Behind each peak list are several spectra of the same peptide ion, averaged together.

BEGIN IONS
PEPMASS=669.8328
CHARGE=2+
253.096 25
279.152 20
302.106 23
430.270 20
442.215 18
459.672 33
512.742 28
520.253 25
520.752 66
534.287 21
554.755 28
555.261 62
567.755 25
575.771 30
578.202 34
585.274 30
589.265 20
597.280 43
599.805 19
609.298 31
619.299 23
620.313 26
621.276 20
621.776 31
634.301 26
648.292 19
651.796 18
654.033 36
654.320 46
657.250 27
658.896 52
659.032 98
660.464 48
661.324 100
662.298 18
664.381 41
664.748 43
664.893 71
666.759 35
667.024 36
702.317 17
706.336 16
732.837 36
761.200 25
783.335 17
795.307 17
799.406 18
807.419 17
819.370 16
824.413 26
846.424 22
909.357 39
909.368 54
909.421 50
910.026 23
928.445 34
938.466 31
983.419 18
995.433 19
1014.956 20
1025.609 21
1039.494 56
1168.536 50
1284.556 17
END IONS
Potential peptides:
1. AVETGGC[Carbamidomethyl]PHAAIR 99%
Intensity explained: 23%
Peak identities:
430.270  y4+
520.253  y10++
575.771  y11-H2O++
634.301  y12++
657.250  b7-H2O+
661.324  precursor-NH3++
664.381  y6+
824.413  y7+
909.368  b9+
938.466  y9+
1039.494  y10+
1168.536  y11+

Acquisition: Sample origin: Zea mays. Tandem mass spectra were obtained by CID.